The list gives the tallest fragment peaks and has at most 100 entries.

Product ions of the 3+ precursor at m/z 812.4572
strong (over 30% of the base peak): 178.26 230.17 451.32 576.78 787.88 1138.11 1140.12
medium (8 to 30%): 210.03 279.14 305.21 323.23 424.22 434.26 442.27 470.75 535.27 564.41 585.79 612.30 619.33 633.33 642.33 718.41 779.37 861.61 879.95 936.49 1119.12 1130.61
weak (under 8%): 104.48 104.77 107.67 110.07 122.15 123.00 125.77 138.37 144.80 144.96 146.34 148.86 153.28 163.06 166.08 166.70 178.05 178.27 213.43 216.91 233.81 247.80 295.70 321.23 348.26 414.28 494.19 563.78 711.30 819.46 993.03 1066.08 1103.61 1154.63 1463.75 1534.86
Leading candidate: (tmtpro)-EGQVTTMHRDDLALLK(tmtpro)
Conf.: 0.99
Molecular formula: C93[13C]14H181N25[15N]4O32S; Matched intensity: 27%; Backbone bonds with an ion: 8 of 15; Protein match: ATP-dependent RNA helicase SUPV3L1, mitochondrial (Supv3l1, Q80YD1); Residues whose order the peaks leave open: G2-Q3, T6-D11, L12-A13
Marked peaks: 110.07 is immonium H | 305.21 is tag ion | 434.26 is b1 | 451.32 is y1 | 564.41 is y2 | 585.79 is b8-H2O++ | 619.33 is b3 | 718.41 is b4 | 779.37 is b11-NH3++ | 787.88 is b11++ | 819.46 is b5 | 861.61 is y5 | 879.95 is b13++ | 936.49 is b14++ | 993.03 is b15++

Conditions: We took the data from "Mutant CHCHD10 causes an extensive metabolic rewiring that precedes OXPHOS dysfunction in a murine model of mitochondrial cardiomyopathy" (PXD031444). Species of origin: Mus musculus. Proteolytic enzyme: trypsin. These are HCD spectra acquired on Orbitrap Fusion Lumos.